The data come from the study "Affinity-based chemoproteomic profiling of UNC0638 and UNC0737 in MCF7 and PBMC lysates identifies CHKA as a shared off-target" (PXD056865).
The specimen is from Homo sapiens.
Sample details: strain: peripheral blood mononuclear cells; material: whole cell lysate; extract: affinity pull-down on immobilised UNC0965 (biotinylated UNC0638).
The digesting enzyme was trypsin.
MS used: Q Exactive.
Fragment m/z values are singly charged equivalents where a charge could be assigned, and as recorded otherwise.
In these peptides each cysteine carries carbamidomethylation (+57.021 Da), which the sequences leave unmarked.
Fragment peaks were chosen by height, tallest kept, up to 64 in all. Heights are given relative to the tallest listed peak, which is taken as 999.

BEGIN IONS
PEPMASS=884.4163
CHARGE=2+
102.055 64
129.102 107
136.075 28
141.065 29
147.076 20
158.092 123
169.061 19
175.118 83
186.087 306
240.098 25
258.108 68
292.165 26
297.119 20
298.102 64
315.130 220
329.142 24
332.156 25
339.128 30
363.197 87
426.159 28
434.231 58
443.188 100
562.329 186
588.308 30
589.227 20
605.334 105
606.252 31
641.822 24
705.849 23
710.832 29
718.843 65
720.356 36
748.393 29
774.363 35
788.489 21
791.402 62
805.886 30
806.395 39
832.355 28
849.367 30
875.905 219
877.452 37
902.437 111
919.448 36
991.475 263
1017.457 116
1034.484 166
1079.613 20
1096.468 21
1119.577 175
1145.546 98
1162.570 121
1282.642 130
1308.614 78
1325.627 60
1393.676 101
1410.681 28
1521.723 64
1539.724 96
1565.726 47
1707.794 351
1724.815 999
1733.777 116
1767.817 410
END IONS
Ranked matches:
#1 NAEQYKDQADK[Carbamyl]ASTR (high, 90%)
PTMs: carbamylation on K11
Mass error: -0.2 ppm
Bonds covered: 12 of 14
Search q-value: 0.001
Protein match: Myosin-9 (MYH9, P35579)
Position in protein: 1857-1871
Protein's organism: Homo sapiens
Order taken from the database: N1-A2, S13-T14
Ions assigned:
102.055  imm. E
136.075  imm. Y
158.092  a(2)
169.061  b(2)-17
175.118  y(1)
186.087  b(2)
240.098  internal EQ-18
258.108  internal EQ
292.165  internal YK
297.119  b(3)-18
298.102  b(3)-17
315.130  b(3)
329.142  internal AEQ
363.197  y(3)
426.159  b(4)-17
434.231  y(4)
443.188  b(4)
588.308  y(5)-17
589.227  b(5)-17
605.334  y(5)
606.252  b(5)
718.843  y(12)-17^2
720.356  y(6)
774.363  y(7)-17
791.402  y(7)
832.355  b(7)-17
849.367  b(7)
875.905  p-17^2
902.437  y(8)-17
919.448  y(8)
1017.457  y(9)-17
1034.484  y(9)
1145.546  y(10)-17
1162.570  y(10)
1308.614  y(11)-17
1325.627  y(11)
1565.726  y(13)-17
1767.817  p